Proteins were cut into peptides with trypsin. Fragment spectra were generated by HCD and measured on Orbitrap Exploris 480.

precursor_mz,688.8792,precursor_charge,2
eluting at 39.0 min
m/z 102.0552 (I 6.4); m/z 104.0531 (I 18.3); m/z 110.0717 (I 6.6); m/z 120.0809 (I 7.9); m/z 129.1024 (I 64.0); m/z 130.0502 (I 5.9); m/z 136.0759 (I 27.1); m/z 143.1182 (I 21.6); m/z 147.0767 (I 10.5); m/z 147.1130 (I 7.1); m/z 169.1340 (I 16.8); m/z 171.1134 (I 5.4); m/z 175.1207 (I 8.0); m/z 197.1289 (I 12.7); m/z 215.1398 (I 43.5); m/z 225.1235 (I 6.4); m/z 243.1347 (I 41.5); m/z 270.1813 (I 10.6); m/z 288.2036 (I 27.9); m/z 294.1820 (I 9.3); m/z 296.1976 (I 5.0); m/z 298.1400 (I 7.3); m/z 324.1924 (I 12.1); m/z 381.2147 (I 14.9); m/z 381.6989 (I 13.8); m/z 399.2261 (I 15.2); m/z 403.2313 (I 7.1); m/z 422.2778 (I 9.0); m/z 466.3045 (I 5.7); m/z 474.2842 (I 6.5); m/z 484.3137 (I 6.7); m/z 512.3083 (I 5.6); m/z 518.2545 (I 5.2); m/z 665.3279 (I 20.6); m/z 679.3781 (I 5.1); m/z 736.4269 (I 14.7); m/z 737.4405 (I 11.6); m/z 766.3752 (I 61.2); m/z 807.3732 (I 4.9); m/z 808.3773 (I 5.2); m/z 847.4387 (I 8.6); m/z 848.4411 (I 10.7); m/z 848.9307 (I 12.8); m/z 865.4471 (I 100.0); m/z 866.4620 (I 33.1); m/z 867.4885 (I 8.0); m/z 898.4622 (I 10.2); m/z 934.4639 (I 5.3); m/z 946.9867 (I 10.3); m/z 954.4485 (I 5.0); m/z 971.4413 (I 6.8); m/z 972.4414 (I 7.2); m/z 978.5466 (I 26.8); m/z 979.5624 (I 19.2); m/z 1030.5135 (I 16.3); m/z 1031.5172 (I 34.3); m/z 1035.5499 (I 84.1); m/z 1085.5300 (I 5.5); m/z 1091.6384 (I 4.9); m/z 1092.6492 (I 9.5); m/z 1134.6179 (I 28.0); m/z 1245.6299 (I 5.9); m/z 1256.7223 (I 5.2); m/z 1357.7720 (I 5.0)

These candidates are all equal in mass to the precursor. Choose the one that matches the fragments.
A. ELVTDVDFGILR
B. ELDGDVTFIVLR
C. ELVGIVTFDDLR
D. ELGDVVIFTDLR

ELVGIVTFDDLR (C). In terms of matched b and y ions, the counts are 5 for A, 4 for B, 12 for C and 5 for D.

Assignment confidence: 99%
Annotated peaks: 175.1207 (y1 +R); 288.2036 (y2 +L); 403.2313 (y3 +D); 518.2545 (y4 +D); 665.3279 (y5 +F); 766.3752 (y6 +T); 865.4471 (y7 +V); 1035.5499 (y9 +GI); 1134.6179 (y10 +V); 243.1347 (b2 +EL); 399.2261 (b4 +VG); 512.3083 (b5 +I); 847.4387 (y7-H2O); 225.1235 (b2-H2O); 324.1924 (b3-H2O); 381.2147 (b4-H2O); 102.0552 (a1); 215.1398 (a2); 484.3137 (a5); 143.1182 (internal GI-CO); 171.1134 (internal GI); 270.1813 (internal LVG); 120.0809 (F immonium)